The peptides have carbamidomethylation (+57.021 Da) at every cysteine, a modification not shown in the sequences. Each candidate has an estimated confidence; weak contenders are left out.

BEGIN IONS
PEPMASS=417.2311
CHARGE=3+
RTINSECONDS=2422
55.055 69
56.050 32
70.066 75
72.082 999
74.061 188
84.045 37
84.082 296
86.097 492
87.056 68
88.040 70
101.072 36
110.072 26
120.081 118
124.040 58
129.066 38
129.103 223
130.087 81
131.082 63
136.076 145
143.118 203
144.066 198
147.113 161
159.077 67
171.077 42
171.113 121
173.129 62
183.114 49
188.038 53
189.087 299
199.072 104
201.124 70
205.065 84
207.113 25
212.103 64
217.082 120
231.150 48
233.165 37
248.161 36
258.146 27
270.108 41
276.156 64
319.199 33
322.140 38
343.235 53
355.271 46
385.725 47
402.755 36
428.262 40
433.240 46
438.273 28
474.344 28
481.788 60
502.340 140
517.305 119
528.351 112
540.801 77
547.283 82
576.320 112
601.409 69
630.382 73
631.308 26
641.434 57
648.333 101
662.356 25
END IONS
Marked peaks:
y1 +K	147.11
y1(2+)	74.06
y3 +PV	343.24
y5 +GK	528.35
y6 +L	641.43
y7(2+) +Y	402.76
y8(2+) +A	438.27
y9(2+) +S	481.79
y10(2+) +A	517.31
b2 +DT	217.08
y1-18	129.10
y1-17	130.09
b2-18	199.07
b3-18	270.11
a1	88.04
a2	189.09
int(AS-28)	131.08
int(LG-28)	143.12
int(AS)	159.08
int(LG)	171.11
int(SAY)	322.14
imm(P)	70.07
imm(V)	72.08
imm(K-17)	84.08
imm(L/I)	86.10
imm(Y)	136.08
Possible identities:
1) DTASAYLGKPVK 99%
Modified residues: none | Chemical formula: C56H92N14O18 | Theoretical neutral mass: 1248.6714 Da | Precursor mass error: +0.1 ppm | Matched intensity: 65% | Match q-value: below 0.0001 | Protein match: Iron-sulfur cluster biogenesis chaperone, mitochondrial (CNAG_05199, J9VPF5) | Observed mass: 1248.671 Da | Stretches of unproven order: D1-T2, G8-K9, P10-V11

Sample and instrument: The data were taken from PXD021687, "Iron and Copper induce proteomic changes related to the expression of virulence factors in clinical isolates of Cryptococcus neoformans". Source organism: Cryptococcus neoformans VNI. Experimental condition: strain: clinical isolate 2807 (VNI); material: cytoplasmic protein extract of yeast cells; medium: minimal medium. Digestion of the proteins employed trypsin. Measured on Q Exactive HF.